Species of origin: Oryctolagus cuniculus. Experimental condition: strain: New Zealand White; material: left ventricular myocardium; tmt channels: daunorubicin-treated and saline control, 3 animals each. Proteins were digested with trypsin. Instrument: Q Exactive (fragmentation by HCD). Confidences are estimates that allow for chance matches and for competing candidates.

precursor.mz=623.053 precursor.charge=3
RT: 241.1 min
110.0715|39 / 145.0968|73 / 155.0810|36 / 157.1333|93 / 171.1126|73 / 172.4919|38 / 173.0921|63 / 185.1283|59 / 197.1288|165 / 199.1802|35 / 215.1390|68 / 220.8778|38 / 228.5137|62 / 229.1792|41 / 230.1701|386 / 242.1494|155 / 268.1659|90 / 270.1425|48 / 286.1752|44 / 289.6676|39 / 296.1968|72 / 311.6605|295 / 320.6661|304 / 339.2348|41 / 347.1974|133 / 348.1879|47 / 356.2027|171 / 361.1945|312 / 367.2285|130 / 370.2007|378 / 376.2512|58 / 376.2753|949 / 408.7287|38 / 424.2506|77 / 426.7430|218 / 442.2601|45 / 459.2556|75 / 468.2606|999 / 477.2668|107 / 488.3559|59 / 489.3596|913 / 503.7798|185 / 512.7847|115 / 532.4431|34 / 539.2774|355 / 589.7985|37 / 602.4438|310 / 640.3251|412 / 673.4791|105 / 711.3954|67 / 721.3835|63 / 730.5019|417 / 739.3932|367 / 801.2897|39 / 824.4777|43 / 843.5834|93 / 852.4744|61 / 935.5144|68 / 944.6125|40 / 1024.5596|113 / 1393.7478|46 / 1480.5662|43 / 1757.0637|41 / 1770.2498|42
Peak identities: 468.2606 (b7-18(2+)), 376.2753 (y1), 489.3596 (y2), 730.5019 (y5), 640.3251 (b4), 230.1701 (cleaved tag), 370.2007 (b5(2+)), 739.3932 (b5), 539.2774 (b3), 361.1945 (b5-18(2+)), 602.4438 (y3), 320.6661 (b4(2+)), 311.6605 (b4-18(2+)), 426.7430 (b6(2+)), 503.7798 (b8-18(2+)), 197.1288 (internal LT-18), 242.1494 (internal ALG), 367.2285 (b1), 512.7847 (b8(2+)), 1024.5596 (b8), 477.2668 (b7(2+)), 673.4791 (y4), 157.1333 (internal AL-28), 843.5834 (y6), 268.1659 (internal LTA-18), 424.2506 (b2), 145.0968 (internal TA-28), 171.1126 (internal LG), 935.5144 (b7-18), 215.1390 (internal LT), 711.3954 (a5), 721.3835 (b5-18), 173.0921 (internal TA), 852.4744 (b6), 185.1283 (internal AL), 270.1425 (b3(2+)), 286.1752 (internal LTA), 824.4777 (a6), 339.2348 (a1), 110.0715 (imm(H)), 155.0810 (internal TA-18)
Top hit: (+229.16)-HGN(+0.98)TVLTALGAILK(+229.16) [99%]
Chemical formula: C79[13C]8H149N19[15N]2O23
Calculated monoisotopic mass: 1866.1344 Da
Backbone bonds with an ion: 13 of 13
Protein: Myoglobin (MB, P02170)
Neutral mass: 1866.137 Da